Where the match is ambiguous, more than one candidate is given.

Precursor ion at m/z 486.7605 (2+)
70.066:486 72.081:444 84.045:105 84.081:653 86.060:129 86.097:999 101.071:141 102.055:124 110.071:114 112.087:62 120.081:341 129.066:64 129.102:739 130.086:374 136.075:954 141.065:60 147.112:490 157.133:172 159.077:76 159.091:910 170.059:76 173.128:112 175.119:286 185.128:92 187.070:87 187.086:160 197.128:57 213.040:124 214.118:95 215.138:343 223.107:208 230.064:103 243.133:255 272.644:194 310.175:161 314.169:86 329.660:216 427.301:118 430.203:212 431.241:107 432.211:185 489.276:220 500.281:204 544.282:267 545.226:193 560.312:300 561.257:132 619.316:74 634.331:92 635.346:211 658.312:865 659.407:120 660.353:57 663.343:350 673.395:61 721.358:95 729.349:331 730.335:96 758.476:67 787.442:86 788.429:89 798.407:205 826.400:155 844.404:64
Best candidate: RLETYYK
How sure: 55%
Other possibilities: -
Fragment annotation:
84.05 Imm-E-18
84.08 Imm-K-17
86.10 Imm-L/I
102.06 Imm-E
112.09 Imm-R-17
129.10 y1-18
130.09 y1-17
136.08 Imm-Y
147.11 y1
310.18 y2
500.28 b4
635.35 a5
663.34 b5
798.41 y6-18
826.40 b6

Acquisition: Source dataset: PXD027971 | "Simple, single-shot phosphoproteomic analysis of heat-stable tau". The study covers Macaca mulatta and Rattus norvegicus. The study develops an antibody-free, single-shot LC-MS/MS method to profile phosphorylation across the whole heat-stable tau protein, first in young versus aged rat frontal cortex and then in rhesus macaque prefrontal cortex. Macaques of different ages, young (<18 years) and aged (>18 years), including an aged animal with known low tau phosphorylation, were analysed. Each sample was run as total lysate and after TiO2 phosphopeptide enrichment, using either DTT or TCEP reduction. Recorded for this sample: material: dorsolateral prefrontal cortex; time: 25.3 years of age; age group: aged; extract: heat-stable fraction, total lysate (unenriched). Cleavage enzyme: trypsin. Mass spectrometer: Q Exactive.